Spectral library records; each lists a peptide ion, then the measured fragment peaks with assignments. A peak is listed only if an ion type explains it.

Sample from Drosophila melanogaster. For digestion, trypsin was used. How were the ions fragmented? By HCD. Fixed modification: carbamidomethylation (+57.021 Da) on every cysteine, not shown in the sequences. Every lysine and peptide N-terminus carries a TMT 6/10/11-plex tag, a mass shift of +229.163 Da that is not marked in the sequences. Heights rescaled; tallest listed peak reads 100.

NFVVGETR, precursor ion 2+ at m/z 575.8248
102.055   8% immonium E
112.087   10% immonium R-NH3
120.081   22% immonium F
158.093   42% y1-NH3
175.119   74% y1
219.149   13% int FV-CO
230.170   64% whole tag
247.144   11% int FV
259.140   30% y2-NH3
276.167   100% y2
344.212   58% b1
445.205   10% y4-NH3
463.287   33% a2
491.282   79% b2
562.355   20% a3
590.350   60% b3
689.418   16% b4
746.441   9% b5
Conf.: high

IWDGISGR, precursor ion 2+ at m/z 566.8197
112.087   16% immonium R-NH3
143.118   6% int GI-CO
145.061   5% int SG
157.109   4% y1-H2O
158.093   31% y1-NH3
159.092   16% immonium W
171.113   6% int GI
175.119   36% y1
215.114   12% y2-NH3
230.171   96% whole tag
232.141   5% y2
302.114   5% int WD
302.147   16% y3-NH3
315.260   25% a1
319.173   6% y3
343.255   31% b1
359.136   14% int WDG
471.268   5% y5-H2O
472.252   6% y5-NH3
489.279   100% y5
529.333   5% b2
604.307   8% y6
644.362   35% b3
701.384   46% b4
773.362   3% y7-NH3
786.473   12% a5
790.387   28% y7
814.471   8% b5
Conf.: high

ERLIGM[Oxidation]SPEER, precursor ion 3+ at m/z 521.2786
112.087   11% immonium R-NH3
158.093   12% y1-NH3
175.119   45% y1
230.170   13% whole tag
258.161   22% b2++
265.633   7% y4++
287.136   5% y2-NH3
304.162   43% y2
331.219   4% a1
356.146   4% int PEE
359.214   6% b1
399.756   7% b5++
433.206   4% y3
498.289   22% b2-NH3
499.947   100% parent-CH4SO+++
513.230   9% y4-NH3
530.258   32% y4
611.373   27% b3-NH3
617.290   18% y5
700.329   8% y6-CH4SO
724.460   4% b4-NH3
757.349   29% y7-CH4SO
781.479   9% b5-NH3
870.432   10% y8-CH4SO
968.575   4% b7-CH4SO
983.520   5% y9-CH4SO
Conf.: high

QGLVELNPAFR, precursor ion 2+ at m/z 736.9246
112.087   12% immonium R-NH3
120.081   31% immonium F
141.103   10% int PA-CO
158.093   19% y1-NH3
169.097   28% int PA
175.119   85% y1
201.124   7% int VE-CO
212.103   11% int NP
228.135   6% int LN
229.119   12% int VE
230.170   100% whole tag
270.181   6% int GLV
283.140   7% int NPA
305.161   26% y2-NH3
316.166   10% int PAF
322.188   9% y2
330.234   36% a1
358.229   40% b1
376.198   6% y3-NH3
399.224   8% int GLVE
415.251   39% b2
490.278   41% y4
500.341   30% a3
528.336   58% b3
587.295   22% y5-NH3
599.409   8% a4
604.322   14% y5
627.404   50% b4
717.406   40% y6
728.411   9% parent-NH3++
756.447   97% b5
841.538   7% a6
846.448   21% y7
869.532   39% b6
945.517   28% y8
955.581   9% a7
983.575   70% b7
1058.599   7% y9
1115.622   59% y10
Conf.: high